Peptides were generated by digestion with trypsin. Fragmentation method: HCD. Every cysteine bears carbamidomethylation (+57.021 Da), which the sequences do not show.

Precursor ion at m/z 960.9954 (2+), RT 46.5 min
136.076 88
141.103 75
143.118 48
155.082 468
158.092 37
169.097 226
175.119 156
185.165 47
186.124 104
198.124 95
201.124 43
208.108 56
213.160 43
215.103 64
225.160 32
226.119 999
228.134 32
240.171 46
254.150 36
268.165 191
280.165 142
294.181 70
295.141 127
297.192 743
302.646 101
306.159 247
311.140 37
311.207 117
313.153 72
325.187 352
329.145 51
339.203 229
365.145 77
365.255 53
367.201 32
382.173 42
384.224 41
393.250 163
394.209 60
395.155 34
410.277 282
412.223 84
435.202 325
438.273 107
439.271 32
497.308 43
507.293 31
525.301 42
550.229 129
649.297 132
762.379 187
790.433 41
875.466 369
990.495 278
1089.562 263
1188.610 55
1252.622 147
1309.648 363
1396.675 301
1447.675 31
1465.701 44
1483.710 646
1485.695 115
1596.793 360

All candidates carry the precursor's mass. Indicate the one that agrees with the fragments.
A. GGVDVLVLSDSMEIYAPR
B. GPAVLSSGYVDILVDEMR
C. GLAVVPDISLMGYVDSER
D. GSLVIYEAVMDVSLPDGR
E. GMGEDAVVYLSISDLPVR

B, which is GPAVLSSGYVDILVDEMR. Matches among the b and y ions: 2 for A, 19 for B, 1 for C, 1 for D and 1 for E.

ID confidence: 0.99
Fragment assignments:
  175.119 y1
  306.159 y2
  435.202 y3
  550.229 y4
  649.297 y5
  762.379 y6
  875.466 y7
  990.495 y8
  1089.562 y9
  1252.622 y10
  1309.648 y11
  1396.675 y12
  1483.710 y13
  1596.793 y14
  155.082 b2
  226.119 b3
  325.187 b4
  438.273 b5
  525.301 b6
  158.092 y1-NH3
  1465.701 y13-H2O
  208.108 b3-H2O
  507.293 b6-H2O
  198.124 a3
  297.192 a4
  410.277 a5
  497.308 a6
  141.103 PA-CO internal
  169.097 PA internal
  185.165 VL-CO internal
  201.124 LS internal
  213.160 VL internal
  215.103 VD internal
  268.165 PAV internal
  395.155 SSGY internal
  136.076 imm. Y